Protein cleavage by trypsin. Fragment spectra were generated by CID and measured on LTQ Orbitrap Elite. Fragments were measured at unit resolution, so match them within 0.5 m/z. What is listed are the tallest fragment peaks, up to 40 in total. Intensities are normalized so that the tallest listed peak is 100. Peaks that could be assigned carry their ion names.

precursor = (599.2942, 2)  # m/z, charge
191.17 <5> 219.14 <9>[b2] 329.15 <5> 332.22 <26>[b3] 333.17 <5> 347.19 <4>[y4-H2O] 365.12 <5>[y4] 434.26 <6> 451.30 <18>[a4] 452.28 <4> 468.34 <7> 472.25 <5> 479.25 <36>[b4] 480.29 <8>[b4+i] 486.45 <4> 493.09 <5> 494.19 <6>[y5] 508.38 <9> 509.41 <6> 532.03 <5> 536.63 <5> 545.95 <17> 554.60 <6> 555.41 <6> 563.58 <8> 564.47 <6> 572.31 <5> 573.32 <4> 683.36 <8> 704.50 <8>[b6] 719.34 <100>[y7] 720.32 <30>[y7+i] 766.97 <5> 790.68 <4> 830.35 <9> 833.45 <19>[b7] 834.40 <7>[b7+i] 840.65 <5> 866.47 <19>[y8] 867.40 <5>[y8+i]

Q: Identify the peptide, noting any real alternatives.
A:
- AFIFPQESSTA - 99%

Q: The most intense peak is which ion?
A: The peak at m/z 719.34 belongs to y7, i.e. the last 7 residues (PQESSTA), charge 1+.

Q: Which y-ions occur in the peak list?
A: y4, y5, y7 and y8.

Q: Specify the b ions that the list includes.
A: b2, b3, b4, b6 and b7.